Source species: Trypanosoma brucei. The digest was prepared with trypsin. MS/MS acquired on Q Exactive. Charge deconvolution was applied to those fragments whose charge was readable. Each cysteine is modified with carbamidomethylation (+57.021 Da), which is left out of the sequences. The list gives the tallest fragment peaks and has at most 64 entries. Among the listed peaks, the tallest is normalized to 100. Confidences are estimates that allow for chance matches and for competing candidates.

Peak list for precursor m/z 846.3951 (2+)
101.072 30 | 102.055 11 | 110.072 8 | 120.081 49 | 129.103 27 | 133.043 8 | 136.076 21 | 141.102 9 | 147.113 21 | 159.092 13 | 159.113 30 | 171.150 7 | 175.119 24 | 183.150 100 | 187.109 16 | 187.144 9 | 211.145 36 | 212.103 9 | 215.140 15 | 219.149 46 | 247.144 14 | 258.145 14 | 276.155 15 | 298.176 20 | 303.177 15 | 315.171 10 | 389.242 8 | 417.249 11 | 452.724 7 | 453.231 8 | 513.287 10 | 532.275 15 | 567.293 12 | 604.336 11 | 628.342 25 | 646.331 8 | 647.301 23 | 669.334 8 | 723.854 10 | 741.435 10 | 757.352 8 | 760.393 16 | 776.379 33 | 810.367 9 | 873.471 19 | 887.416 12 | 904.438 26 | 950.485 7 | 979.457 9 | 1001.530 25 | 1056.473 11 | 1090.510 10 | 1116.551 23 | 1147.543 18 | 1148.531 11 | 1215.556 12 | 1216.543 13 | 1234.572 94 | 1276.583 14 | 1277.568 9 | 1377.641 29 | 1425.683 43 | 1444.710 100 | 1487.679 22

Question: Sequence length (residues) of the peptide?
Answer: 15 residues in total.

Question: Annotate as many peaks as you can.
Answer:
175.119 → y(1) +R
417.249 → y(3) +LE
532.275 → y(4) +D
647.301 → y(5) +D
760.393 → y(6) +I
873.471 → y(7) +L
1001.530 → y(9) +GA
1116.551 → y(10) +D
1276.583 → y(11) +C
1377.641 → y(12) +T
187.109 → b(2) +SV
315.171 → b(3) +Q
1487.679 → y(13)-H2O
159.113 → a(2)
101.072 → imm(Q)
102.055 → imm(E)
133.043 → imm(C(cam))

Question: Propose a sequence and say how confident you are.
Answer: SVQTCDGALIDDLER (confidence 0.99)

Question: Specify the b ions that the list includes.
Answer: b2 and b3.

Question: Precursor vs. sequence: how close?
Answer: Compared with the calculated m/z (846.3989), the error amounts to -4.5 ppm.